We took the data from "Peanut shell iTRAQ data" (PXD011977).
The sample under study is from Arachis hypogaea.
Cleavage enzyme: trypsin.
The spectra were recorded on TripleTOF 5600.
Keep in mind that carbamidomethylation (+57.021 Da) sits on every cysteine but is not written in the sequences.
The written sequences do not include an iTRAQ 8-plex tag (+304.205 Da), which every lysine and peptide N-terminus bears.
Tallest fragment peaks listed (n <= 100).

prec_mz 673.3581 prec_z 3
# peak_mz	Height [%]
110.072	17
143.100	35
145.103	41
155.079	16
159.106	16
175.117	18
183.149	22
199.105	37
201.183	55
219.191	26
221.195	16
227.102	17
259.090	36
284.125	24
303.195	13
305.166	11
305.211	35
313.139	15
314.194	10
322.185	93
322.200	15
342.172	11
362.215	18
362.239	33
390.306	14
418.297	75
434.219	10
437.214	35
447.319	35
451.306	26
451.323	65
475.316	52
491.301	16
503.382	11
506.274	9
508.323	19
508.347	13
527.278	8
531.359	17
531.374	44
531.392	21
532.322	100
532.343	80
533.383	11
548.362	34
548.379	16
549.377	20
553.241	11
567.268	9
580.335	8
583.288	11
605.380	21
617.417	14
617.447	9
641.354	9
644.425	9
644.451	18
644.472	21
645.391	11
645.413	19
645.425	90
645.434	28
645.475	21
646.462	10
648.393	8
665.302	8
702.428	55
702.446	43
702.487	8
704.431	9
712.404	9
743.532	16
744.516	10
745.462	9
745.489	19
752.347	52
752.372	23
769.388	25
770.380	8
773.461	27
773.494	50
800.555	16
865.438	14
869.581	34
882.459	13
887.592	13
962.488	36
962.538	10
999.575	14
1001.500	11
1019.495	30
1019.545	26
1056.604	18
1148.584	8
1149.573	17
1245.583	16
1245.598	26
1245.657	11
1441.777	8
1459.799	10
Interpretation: GLGIGAPEGPISLDDFR
ID confidence: 99%
PTMs: only the fixed ones
Elemental formula: C83[13C]7H144N23[15N]O28
Bonds covered: 13 of 16
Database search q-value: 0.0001
Precursor neutral mass: 2017.052 Da
Matched peaks: 175.12 = y1 | 284.13 = int(PEG) | 305.17 = y2-NH3 | 305.21 = cleaved tag | 322.19 = y2 | 362.24 = b1 | 437.21 = y3 | 447.32 = a2 | 475.32 = b2 | 532.34 = b3 | 645.43 = b4 | 702.45 = b5 | 745.49 = a6 | 752.35 = y6 | 773.49 = b6 | 865.44 = y7 | 962.49 = y8 | 999.58 = b8 | 1001.50 = y9-H2O | 1056.60 = b9 | 1245.60 = y11